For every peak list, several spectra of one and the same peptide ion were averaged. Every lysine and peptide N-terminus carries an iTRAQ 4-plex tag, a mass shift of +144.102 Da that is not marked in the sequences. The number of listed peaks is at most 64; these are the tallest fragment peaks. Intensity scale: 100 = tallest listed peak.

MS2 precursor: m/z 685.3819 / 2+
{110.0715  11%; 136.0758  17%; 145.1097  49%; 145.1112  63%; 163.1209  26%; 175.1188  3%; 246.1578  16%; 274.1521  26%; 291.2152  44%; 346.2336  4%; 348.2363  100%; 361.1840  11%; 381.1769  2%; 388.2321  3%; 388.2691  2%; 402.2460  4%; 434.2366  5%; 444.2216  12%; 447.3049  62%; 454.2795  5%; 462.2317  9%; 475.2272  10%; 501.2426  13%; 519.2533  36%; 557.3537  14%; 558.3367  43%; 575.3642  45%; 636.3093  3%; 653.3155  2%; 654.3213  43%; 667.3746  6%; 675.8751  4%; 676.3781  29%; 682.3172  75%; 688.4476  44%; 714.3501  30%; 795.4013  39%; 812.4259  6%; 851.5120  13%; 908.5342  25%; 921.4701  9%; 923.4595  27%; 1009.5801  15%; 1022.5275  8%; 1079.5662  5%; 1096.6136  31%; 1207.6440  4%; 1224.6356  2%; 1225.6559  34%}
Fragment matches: imm(Y) at 136.0758, cleaved tag at 145.1097, a1 at 246.1578, b1 at 274.1521, y1 at 291.2152, y2 at 348.2363, b2 at 361.1840, a3 at 434.2366, b3-H2O at 444.2216, y3 at 447.3049, b3 at 462.2317, b4-H2O at 501.2426, b4 at 519.2533, y4-H2O at 557.3537, y4-NH3 at 558.3367, y4 at 575.3642, a5 at 654.3213, prec-H2O 2+ at 676.3781, b5 at 682.3172, y5 at 688.4476, b6 at 795.4013, y6 at 851.5120, y7 at 908.5342, b7 at 923.4595, y8 at 1009.5801, b8 at 1022.5275, y9 at 1096.6136
What it could be:
* ESTGYIQVGK (confidence 0.99)
Chemical formula: C55[13C]6H100N14[15N]2O19
Share of listed intensity explained: 78%
Bonds covered: 9 of 9
Stretches of unproven order: none

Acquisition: The biological material was derived from Plasmodium falciparum. Dissociation method: HCD.